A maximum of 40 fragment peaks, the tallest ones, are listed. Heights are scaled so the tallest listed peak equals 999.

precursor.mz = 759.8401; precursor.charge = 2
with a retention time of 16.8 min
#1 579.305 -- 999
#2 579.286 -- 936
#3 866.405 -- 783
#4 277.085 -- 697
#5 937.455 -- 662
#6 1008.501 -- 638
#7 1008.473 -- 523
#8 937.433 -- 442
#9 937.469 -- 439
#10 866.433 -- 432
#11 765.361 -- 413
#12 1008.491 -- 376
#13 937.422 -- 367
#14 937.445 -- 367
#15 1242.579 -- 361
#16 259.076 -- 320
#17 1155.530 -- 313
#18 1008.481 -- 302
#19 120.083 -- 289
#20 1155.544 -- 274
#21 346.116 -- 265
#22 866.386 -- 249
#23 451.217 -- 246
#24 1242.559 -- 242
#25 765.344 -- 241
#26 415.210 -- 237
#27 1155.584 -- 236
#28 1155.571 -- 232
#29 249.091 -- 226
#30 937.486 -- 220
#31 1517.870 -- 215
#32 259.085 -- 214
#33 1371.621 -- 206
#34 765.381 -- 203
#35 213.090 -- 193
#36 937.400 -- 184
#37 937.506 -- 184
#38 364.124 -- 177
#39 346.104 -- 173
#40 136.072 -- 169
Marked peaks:
| m/z | ion |
|---|---|
| 579.286 | y4 |
| 765.361 | y6 |
| 866.405 | y7 |
| 937.433 | y8 |
| 1008.473 | y9 |
| 1155.544 | y10 |
| 1242.579 | y11 |
| 1371.621 | y12 |
| 277.085 | b2 |
| 364.124 | b3 |
| 213.090 | b2-CH4SO |
| 259.076 | b2-H2O |
| 346.104 | b3-H2O |
| 249.091 | a2 |
| 120.083 | imm(F) |
Sequence: M[Oxidation]ESFAATADFREQ
Probability correct: 99%
Alternatives: none
Modifications: oxidation on M1
Molecular formula: C64H95N17O24S
Precursor mass error: +13.2 ppm
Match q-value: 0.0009
Organism: Homo sapiens
Measured neutral mass: 1517.666 Da
Order not fixed by the main ion series: A8-D9, F10-Q13

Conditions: Material from Homo sapiens was analysed. Experimental condition: run type: fraction series; strain: IHW09063; material: HLA-homozygous B lymphoblastoid cells; medium: RPMI with 15% fetal bovine serum and sodium pyruvate; extract: HLA-DQ-bound peptides (SPVL3 antibody affinity eluate); fraction: RP-HPLC fraction 20. The samples were not digested with a protease. Which instrument? TripleTOF 5600.